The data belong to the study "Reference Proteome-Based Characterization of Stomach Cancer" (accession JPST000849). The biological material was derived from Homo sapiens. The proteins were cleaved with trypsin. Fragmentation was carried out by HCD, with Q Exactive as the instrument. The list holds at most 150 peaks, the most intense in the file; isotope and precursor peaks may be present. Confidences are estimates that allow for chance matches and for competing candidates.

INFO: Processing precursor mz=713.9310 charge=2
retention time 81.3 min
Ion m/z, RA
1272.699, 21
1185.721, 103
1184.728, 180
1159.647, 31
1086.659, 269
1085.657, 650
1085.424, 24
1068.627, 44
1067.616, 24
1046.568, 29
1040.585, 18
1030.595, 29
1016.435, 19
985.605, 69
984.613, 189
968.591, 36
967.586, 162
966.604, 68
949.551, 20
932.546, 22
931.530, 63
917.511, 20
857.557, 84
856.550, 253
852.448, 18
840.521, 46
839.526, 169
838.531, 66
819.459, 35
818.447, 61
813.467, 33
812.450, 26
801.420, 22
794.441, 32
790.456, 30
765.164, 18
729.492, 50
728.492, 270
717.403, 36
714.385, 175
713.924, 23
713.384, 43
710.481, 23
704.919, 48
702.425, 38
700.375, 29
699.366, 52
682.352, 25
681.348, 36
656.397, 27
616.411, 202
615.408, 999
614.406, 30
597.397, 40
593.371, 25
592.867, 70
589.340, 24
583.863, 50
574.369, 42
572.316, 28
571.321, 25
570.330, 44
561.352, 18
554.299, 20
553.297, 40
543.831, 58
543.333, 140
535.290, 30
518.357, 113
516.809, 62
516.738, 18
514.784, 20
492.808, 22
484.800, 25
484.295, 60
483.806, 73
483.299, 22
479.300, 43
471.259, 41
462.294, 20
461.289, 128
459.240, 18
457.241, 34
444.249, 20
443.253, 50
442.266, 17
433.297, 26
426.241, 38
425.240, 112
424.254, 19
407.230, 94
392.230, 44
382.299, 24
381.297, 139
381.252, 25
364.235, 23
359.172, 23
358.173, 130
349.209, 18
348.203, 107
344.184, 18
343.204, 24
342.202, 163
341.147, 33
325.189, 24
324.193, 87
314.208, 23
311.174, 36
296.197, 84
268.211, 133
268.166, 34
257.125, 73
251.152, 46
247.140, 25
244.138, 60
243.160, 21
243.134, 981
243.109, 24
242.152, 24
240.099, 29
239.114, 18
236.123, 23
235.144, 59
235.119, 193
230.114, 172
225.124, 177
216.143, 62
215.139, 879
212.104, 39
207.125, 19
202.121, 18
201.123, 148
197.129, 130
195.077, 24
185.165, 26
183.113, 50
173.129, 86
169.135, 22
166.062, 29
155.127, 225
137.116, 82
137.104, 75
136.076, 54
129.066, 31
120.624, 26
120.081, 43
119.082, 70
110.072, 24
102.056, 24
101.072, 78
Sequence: ELVTQQLPHLLK(+8)
Probability: 99%
Not ruled out: none close
Modifications: a heavy SILAC label on K12
Chemical formula: C59[13C]6H111N15[15N]2O18
Bonds covered: 10 of 11
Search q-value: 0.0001
Protein: Protein S100-A13 (S100A13, Q99584)
Species: Homo sapiens
Order not shown by the fragments: E1-L2
Labelled peaks: 615.408: y5; 243.134: b2; 215.139: a2; 1085.657: y9; 728.492: y6; 1086.659: y9 13C; 856.550: y7; 155.127: y1; 616.411: y5 13C; 235.119: internal PH; 984.613: y8; 1184.728: y10; 225.124: b2-H2O; 230.114: internal TQ; 839.526: y7-NH3; 342.202: b3; 967.586: y8-NH3; 201.123: internal VT; 543.333: y9++; 381.297: y3; 268.211: y2; 358.173: internal TQQ; 461.289: internal LPHL; 518.357: y4; 425.240: b4-H2O; 348.203: internal LPH; 324.193: b3-H2O; 173.129: internal VT-CO; 857.557: y7 13C; 137.116: y1-H2O; 101.072: imm Q; 257.125: internal QQ; 592.867: y10++; 216.143: a2 13C; 484.295: y8-NH3++; 244.138: b2 13C; 543.831: y9++ 13C; 699.366: b6; 443.253: b4; 583.863: y10-H2O++; 729.492: y6 13C; 183.113: internal VT-H2O; 704.919: prec-H2O++; 251.152: internal HL; 1068.627: y9-NH3; 471.259: internal TQQL; 553.297: b5-H2O; 212.104: internal TQ-H2O; 426.241: b4-H2O 13C; 968.591: y8-NH3 13C; 457.241: internal VTQQ; 794.441: b7-H2O; 1159.647: b10; 700.375: b6 13C; 1046.568: b9; 812.450: b7; 593.371: y10++ 13C; 571.321: b10-H2O++; 484.800: y8-NH3++ 13C; 242.152: internal QL; 343.204: b3 13C; 382.299: y3 13C; 102.056: a1; 110.072: imm H; 364.235: internal HLL; 236.123: internal PH 13C; 314.208: a3; 492.808: y8++; 514.784: b9-H2O++; 462.294: internal LPHL 13C; 554.299: b5-H2O 13C; 207.125: internal PH-CO; 349.209: internal LPH 13C; 202.121: internal TQ-CO; 442.266: internal LVTQ